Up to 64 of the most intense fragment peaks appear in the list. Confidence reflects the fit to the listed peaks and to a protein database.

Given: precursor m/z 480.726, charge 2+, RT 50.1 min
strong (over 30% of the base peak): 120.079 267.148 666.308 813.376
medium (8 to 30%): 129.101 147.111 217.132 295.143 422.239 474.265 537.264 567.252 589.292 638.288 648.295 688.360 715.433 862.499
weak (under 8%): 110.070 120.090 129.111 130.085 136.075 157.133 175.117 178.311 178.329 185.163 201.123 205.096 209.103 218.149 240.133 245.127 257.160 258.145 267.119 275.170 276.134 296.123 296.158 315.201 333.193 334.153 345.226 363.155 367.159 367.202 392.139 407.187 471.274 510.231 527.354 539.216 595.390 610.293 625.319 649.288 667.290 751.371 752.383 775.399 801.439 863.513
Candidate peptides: {"FFEDFQK": "99%"}
Backbone bonds with an ion: 6 of 6
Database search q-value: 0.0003
Stretches of unproven order: none
Peak identities:
- 147.111: y1
- 275.170: y2
- 422.239: y3
- 537.264: y4
- 666.308: y5
- 813.376: y6
- 407.187: y6 2+
- 295.143: b2
- 539.216: b4
- 129.101: y1-H2O
- 130.085: y1-NH3
- 257.160: y2-H2O
- 258.145: y2-NH3
- 648.295: y5-H2O
- 267.148: a2
- 276.134: int FQ
- 120.079: immonium F

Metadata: Organisms in this study: Yarrowia lipolytica and Rhodotorula toruloides. Recorded for this sample: strain: IFO0880; material: cells; method: label-free data-dependent acquisition, Orbitrap Fusion Lumos. enzyme=trypsin. The fragmentation method was HCD.